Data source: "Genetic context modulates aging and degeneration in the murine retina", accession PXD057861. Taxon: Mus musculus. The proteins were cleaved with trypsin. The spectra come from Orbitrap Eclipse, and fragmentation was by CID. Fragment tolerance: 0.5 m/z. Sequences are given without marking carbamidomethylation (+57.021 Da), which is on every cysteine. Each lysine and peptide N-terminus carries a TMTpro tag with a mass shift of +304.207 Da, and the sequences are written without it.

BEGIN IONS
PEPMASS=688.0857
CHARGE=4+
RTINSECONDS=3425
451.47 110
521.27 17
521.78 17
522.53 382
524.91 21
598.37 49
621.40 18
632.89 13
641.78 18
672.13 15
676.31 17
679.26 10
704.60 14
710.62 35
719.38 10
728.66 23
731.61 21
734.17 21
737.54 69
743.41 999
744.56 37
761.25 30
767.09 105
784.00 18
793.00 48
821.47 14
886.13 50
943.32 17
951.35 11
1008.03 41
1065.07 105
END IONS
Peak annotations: 451.47 y1 +K, 522.53 y2 +A, 524.91 b6^2+, 598.37 b7^2+ +F, 793.00 b11^2+, 886.13 b13^2+ +GE, 1065.07 b16^2+ +DEN
Possible identities:
1) HFQDSEFSSSQGEDENVAK [0.99]
PTMs: only the fixed ones | Chemical formula: C105[13C]14H179N27[15N]4O43 | Calculated mass: 2748.3124 Da | Precursor mass error: +0.5 ppm | Intensity explained: 32% | Protein's organism: Mus musculus | Observed mass: 2748.314 Da